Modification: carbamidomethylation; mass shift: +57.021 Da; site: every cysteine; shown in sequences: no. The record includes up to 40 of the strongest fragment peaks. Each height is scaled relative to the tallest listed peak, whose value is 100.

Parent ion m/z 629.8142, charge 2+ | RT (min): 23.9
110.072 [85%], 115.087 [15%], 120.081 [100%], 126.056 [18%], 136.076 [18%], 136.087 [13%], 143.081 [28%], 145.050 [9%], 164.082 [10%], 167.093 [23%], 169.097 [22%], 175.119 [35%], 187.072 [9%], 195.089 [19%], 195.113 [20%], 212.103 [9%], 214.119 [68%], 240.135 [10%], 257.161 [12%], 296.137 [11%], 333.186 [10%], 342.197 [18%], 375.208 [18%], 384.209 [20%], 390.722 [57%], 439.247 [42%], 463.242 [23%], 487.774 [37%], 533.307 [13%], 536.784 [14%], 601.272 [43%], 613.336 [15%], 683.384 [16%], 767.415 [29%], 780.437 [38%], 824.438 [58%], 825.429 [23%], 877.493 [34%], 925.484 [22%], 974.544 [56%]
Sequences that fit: {"ADFTGHPSISAR": "99%"}
Formula: C54H83N17O18
Calculated mass: 1257.6102 Da
Mass error: +2.9 ppm
Explained intensity: 45%
Bonds covered: 7 of 11
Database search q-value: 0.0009
Organism: Chlamydomonas reinhardtii
Precursor neutral mass: 1257.614 Da
Interpreted peaks:
110.072: imm. H
120.081: imm. F
167.093: int GH-28
175.119: y1
187.072: b2
195.089: int GH
296.137: int TGH
333.186: y3
375.208: y7-18^2
384.209: y7^2
463.242: y9^2
533.307: y5
536.784: y10^2
613.336: y6-17
767.415: y7
824.438: y8
925.484: y9

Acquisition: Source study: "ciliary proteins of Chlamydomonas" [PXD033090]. Material from Chlamydomonas reinhardtii was analysed. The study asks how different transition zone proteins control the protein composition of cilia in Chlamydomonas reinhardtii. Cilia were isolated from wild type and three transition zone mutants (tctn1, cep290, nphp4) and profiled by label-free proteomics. Recorded for this sample: strain: 21gr (CC-1690, mt+); genotype: wild type; material: cilia. Digestion enzyme: trypsin. The instrument in this experiment was Q Exactive HF; ions were fragmented by HCD.